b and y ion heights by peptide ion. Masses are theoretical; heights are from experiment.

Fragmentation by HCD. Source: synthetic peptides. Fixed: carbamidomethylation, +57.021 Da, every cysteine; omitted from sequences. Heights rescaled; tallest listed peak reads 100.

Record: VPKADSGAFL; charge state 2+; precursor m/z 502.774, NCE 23
132.102,37.0 = y1+|197.128,4.0 = b2+|279.170,59.0 = y2+|325.223,2.0 = b3+|350.207,2.0 = y3+|363.693,12.0 = b8++|396.261,1.0 = b4+|437.227,37.0 = b9++|453.240,42.0 = y9++|494.261,6.0 = y5+|
511.287,3.0 = b5+|598.320,2.0 = b6+|655.341,5.0 = b7+|680.325,1.0 = y7+|726.378,100.0 = b8+|808.420,7.0 = y8+|873.446,53.0 = b9+|905.473,17.0 = y9+

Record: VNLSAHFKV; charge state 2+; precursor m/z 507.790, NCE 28
118.086,9.0 = y1+|214.119,100.0 = b2+|246.181,18.0 = y2+|327.203,14.0 = b3+|393.250,14.0 = y3+|401.235,14.0 = y7++|449.251,9.0 = b8++|458.256,42.0 = y8++|485.272,3.0 = b5+|530.309,16.0 = y4+|
601.346,19.0 = y5+|622.331,7.0 = b6+|688.378,79.0 = y6+|769.399,7.0 = b7+|801.462,92.0 = y7+|897.494,5.0 = b8+|915.505,68.0 = y8+

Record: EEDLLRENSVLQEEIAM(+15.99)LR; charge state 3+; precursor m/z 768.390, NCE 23
175.119,12.2 = y1+|259.092,8.2 = b2+|288.203,14.3 = y2+|310.183,2.0 = y5++|374.119,4.1 = b3+|435.238,30.6 = y3+|439.226,4.1 = y7++|487.203,6.1 = b4+|500.241,12.2 = b8++|503.255,28.6 = y8++|
506.276,85.7 = y4+|543.757,20.4 = b9++|559.797,32.6 = y9++|593.291,26.5 = b10++|600.288,6.1 = b5+|609.332,2.0 = y10++|619.360,63.3 = y5+|649.833,24.5 = b11++|713.862,30.6 = b12++|748.402,77.5 = y6+|
756.389,12.2 = b6+|778.384,34.7 = b13++|842.905,40.8 = b14++|852.441,8.2 = y14++|877.445,100.0 = y7+|885.431,6.1 = b7+|899.447,12.2 = b15++|908.983,8.2 = y15++|934.965,6.1 = b16++|965.525,4.1 = y16++|
999.474,10.2 = b8+|1005.503,77.5 = y8+|1008.483,4.1 = b17++|1023.038,14.3 = y17++|1086.506,18.4 = b9+|1118.587,34.7 = y9+|1185.575,69.4 = b10+|1217.656,2.0 = y10+|1298.659,40.8 = b11+|1426.717,8.2 = b12+